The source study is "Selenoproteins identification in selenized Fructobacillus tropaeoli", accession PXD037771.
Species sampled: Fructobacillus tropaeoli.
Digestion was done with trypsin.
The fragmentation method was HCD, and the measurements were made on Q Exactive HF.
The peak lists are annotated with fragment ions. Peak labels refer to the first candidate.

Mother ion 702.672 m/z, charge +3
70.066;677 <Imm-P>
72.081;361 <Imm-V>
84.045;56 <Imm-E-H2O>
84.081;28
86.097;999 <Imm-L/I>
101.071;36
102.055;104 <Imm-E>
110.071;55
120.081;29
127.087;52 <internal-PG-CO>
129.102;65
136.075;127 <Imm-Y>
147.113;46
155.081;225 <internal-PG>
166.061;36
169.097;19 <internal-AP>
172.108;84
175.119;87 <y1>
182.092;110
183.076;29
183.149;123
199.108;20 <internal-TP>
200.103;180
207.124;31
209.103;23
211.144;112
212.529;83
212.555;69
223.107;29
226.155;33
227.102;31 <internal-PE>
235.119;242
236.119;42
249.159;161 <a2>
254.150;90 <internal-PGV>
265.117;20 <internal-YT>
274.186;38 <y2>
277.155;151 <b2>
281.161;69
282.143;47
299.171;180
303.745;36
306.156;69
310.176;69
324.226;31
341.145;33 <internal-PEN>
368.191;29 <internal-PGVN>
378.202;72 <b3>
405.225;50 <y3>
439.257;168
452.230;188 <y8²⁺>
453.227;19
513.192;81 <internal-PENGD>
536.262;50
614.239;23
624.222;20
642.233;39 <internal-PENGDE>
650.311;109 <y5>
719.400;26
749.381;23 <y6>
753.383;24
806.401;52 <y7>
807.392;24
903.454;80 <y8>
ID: IYTPENGDELAPGVNMMVR, 0.99
Molecular formula: C90H144N24O30S2
Theoretical neutral mass: 2104.9922 Da
Bond coverage: 9 of 18
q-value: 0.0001
Protein: DNA-directed RNA polymerase subunit beta (rpoB, A0A3F3HHE0)
Position in protein: 890-908
Observed mass: 2104.994 Da
Residues the ladder does not order: I1-Y2, P4-A11, N15-M16